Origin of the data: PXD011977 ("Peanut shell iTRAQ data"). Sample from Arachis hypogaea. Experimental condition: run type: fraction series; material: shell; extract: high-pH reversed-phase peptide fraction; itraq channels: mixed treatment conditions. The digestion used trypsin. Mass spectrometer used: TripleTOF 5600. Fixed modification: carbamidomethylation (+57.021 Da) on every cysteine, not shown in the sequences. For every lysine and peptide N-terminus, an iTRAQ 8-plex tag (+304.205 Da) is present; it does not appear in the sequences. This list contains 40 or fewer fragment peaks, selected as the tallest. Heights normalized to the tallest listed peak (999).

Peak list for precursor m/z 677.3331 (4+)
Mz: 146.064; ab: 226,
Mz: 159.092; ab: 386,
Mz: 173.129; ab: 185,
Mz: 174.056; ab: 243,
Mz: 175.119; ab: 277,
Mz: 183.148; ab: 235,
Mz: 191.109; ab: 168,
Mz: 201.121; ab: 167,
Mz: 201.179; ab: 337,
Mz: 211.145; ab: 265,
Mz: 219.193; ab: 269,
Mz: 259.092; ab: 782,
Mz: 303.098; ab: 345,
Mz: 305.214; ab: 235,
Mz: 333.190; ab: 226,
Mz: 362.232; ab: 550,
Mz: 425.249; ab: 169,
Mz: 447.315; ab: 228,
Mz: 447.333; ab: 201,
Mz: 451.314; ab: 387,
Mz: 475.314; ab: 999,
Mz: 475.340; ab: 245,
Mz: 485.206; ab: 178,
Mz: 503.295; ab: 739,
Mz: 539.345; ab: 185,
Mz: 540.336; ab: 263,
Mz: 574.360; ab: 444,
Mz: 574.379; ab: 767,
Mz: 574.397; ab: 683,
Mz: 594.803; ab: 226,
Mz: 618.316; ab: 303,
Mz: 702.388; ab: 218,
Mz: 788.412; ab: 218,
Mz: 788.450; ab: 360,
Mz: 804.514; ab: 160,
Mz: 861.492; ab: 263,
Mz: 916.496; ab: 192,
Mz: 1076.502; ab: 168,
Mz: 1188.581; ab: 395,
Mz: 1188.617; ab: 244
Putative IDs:
  GLVPLAGSNDESWCQGLDGLASR (0.90)
Modified residues: only the fixed ones | Chemical formula: C108[13C]7H184N33[15N]O39S | Precursor error: -13.0 ppm | Share of listed intensity explained: 38% | Bond coverage: 10 of 22 | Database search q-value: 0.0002 | Measured neutral mass: 2705.303 Da
Ion assignments:
b2 475.314
b3 574.379
y5 503.295
b1 362.232
immonium W 159.092
y6 618.316
y1 175.119
a2 447.315
y3 333.190
y8 788.412
y9 916.496
y10 1076.502